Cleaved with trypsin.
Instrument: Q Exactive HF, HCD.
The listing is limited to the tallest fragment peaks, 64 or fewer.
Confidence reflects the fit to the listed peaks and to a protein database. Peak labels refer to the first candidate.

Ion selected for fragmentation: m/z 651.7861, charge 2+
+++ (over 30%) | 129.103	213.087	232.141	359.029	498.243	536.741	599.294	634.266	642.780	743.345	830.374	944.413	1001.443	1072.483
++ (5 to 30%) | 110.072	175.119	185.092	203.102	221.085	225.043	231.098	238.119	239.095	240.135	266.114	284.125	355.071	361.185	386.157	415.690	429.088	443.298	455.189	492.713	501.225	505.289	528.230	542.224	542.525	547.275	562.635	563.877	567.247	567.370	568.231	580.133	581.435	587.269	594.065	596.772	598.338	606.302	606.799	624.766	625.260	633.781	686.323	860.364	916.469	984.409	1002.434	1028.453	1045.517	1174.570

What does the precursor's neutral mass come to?
1301.558 Da, which is the difference m/z − 1.00728 multiplied by 2.

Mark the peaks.
y7 743.345
y8 830.374
parent-H2O++ 642.780
y10 1001.443
y11++ 536.741
y2 232.141
y11 1072.483
y5 599.294
b2-H2O 213.087
y4 498.243
y9 944.413
y6 686.323
y3 361.185
y10++ 501.225
y12++ 587.269
b2 231.098
y11-NH3++ 528.230
b3-H2O 284.125
y1 175.119
y10-NH3 984.409
b6-H2O 542.224
a2 203.102
y8++ 415.690
imm(H) 110.072
y10-NH3++ 492.713
b5-H2O 455.189

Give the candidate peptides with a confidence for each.
ETAGNSGSTHEGR - secure

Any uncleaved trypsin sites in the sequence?
Zero.

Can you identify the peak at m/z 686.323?
The identity of the m/z 686.323 peak is y6: the last 6 residues (STHEGR), charge 1+.